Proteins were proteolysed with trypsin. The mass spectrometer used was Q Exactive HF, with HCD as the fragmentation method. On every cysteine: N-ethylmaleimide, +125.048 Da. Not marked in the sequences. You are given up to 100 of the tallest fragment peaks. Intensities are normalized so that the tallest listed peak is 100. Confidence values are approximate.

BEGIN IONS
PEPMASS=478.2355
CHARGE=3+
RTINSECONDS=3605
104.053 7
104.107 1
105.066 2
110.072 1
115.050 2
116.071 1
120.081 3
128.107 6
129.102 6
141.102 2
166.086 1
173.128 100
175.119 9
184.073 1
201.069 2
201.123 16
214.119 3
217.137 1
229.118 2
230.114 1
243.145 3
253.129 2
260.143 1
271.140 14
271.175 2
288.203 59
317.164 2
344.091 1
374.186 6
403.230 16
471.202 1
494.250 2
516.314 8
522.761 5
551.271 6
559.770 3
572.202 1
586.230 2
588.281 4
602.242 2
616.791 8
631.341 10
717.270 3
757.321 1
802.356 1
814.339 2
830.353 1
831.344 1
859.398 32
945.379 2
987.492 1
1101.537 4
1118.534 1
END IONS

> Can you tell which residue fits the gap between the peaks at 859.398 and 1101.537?
Gap of 242.139 observed, consistent with residue mass 242.138 for lysine (K) with a diglycine remnant of ubiquitin.

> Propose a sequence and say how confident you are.
SIMK(gg)CDIDIR
Conf.: 99%
Other candidates: nothing close

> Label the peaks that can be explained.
{"immonium M": 104.053, "a2+": 173.128, "y1+": 175.119, "b2+": 201.123, "DI internal": 229.118, "y2-NH3+": 271.175, "y2+": 288.203, "CD internal": 344.091, "MK(gg) internal": 374.186, "y3+": 403.230, "K(gg)C internal": 471.202, "y4+": 516.314, "y7++": 551.271, "CDID internal": 572.202, "K(gg)CD internal": 586.230, "MK(gg)C internal": 602.242, "y8++": 616.791, "y5+": 631.341, "MK(gg)CD internal": 717.270, "b5+": 802.356, "y6+": 859.398, "y7+": 1101.537}

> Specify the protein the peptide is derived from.
Actin-1 (act-1, P0DM41), residues 282 to 291 (not unique: other genes encoding it, 2).

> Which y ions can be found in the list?
y1, y2, y3, y4, y5, y6, y7 and y8.